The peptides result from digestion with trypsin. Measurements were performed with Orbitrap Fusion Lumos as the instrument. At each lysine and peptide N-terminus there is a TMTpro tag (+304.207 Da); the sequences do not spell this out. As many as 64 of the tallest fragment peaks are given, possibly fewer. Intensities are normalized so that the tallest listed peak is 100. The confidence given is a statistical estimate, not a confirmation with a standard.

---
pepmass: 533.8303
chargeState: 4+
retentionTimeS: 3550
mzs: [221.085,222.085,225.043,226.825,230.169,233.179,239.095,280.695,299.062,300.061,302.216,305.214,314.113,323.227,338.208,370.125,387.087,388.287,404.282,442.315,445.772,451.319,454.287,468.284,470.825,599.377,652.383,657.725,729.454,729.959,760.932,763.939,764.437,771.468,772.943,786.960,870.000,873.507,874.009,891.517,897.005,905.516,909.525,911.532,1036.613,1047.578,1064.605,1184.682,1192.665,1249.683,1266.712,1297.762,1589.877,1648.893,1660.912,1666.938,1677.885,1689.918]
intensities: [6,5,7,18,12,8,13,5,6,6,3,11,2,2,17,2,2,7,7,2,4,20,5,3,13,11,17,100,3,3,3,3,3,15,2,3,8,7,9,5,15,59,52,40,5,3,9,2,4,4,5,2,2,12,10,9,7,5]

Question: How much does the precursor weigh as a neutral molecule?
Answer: (m/z − 1.00728) × 4 = 2131.292 Da.

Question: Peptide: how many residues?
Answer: Number of residues: 10.

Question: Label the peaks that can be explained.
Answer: 451.32 [y1], 442.32 [y2++], 470.83 [y3++], 599.38 [y5++], 729.45 [y7++], 786.96 [y8++], 404.28 [b1], 280.70 [b2++], 338.21 [b3++], 468.28 [b5++], 1064.61 [b6], 1192.67 [b7], 1249.68 [b8], 771.47 [b4-NH3], 1047.58 [b6-NH3], 1036.61 [a6], 305.21 [cleaved tag], 729.96 [y7++ M+1]

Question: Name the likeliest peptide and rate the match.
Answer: VRDLFEQGKK - high

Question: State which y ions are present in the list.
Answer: y1, y2, y3, y5, y7 and y8.

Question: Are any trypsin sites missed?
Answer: The chain stayed uncut after R2 and K9, which makes 2.

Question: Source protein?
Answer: ATP-dependent zinc metalloprotease FtsH 1 (ftsH1, Q6MLS7), residues 244 to 253.

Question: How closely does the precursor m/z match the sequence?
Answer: The m/z should be 533.8307 in theory, so the error is -0.7 ppm.